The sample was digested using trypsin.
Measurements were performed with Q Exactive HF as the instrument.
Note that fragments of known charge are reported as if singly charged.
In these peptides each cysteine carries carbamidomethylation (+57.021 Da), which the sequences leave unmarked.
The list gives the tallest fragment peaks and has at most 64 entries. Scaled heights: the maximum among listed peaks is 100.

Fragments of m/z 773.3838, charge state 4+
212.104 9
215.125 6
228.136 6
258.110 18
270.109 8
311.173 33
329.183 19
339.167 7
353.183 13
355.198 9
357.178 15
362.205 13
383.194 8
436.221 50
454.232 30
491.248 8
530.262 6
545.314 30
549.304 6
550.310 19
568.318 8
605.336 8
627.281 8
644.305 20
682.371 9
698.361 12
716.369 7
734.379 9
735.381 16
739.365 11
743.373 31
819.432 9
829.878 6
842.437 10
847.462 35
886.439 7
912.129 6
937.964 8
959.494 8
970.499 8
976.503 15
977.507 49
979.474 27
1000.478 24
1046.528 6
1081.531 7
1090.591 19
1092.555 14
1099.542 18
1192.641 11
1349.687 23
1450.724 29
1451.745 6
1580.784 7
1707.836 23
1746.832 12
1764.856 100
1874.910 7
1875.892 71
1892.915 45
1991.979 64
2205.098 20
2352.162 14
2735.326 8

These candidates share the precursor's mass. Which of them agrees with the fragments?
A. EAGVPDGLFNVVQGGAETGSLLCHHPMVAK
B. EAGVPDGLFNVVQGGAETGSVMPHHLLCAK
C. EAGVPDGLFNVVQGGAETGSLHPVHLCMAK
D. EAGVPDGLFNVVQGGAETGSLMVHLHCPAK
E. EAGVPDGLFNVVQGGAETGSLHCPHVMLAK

A, which is EAGVPDGLFNVVQGGAETGSLLCHHPMVAK.

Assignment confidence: near certain
Fragment ions: 228.14 is VQ internal; 258.11 is b3; 270.11 is PDG internal; 329.18 is a4; 339.17 is b4-H2O; 357.18 is b4; 383.19 is PDGL internal; 436.22 is b5-H2O; 454.23 is b5; 530.26 is PDGLF internal; 545.31 is y5; 644.31 is PDGLFN internal; 682.37 is y6; 739.37 is b8; 819.43 is y7; 886.44 is b9; 912.13 is y26^3; 937.96 is y18-H2O^2; 1000.48 is b10; 1081.53 is b11-H2O; 1092.56 is y9; 1099.54 is b11; 1349.69 is y12; 1450.72 is y13; 1707.84 is y16; 1746.83 is y17-H2O; 1764.86 is y17; 1874.91 is y18-H2O; 1875.89 is y18-NH3; 1892.92 is y18; 1991.98 is y19; 2205.10 is y21; 2352.16 is y22